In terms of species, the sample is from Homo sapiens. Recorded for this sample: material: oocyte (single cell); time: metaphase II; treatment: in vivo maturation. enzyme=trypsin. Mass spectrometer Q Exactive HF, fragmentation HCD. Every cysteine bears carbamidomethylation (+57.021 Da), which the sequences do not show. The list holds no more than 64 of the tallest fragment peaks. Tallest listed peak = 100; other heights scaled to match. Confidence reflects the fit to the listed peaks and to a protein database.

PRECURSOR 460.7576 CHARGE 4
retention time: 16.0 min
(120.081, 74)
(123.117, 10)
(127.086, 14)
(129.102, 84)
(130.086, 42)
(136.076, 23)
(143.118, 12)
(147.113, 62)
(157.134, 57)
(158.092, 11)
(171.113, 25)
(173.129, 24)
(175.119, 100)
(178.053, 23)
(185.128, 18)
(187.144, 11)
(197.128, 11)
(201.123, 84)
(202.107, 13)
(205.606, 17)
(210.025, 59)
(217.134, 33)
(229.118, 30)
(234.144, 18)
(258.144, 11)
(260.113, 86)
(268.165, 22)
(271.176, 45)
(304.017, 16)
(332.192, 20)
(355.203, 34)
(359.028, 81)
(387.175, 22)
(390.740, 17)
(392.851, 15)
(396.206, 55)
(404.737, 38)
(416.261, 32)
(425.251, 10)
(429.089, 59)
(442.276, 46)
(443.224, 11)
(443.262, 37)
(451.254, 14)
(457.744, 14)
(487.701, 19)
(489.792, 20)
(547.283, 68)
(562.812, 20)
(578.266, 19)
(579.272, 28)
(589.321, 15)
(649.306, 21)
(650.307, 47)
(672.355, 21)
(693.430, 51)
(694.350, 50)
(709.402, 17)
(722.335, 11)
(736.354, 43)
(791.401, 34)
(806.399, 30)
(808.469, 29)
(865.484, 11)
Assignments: y1 +K = 147.113 | y3 +GQ = 332.192 | y5 +SQ = 547.283 | y6 +F = 694.350 | y7 +P = 791.401 | y7++ = 396.206 | b7 = 709.402 | b7++ = 355.203 | b8 +V = 808.469 | b8++ = 404.737 | b10++ +IG = 489.792 | y1-H2O = 129.102 | y1-NH3 = 130.086 | y2-NH3 = 258.144 | y4-NH3 = 443.224 | F immonium = 120.081
Interpretation: KSVHSVAVIGAPFSQGQK
Confidence in the match: very likely
Chemical formula: C82H134N24O24
Monoisotopic mass: 1839.0003 Da
Error: +0.5 ppm
Bonds covered: 8 of 17
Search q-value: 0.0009
Taxon: Homo sapiens
Order not shown by the fragments: K1-A7, I9-G10, S14-Q15, G16-Q17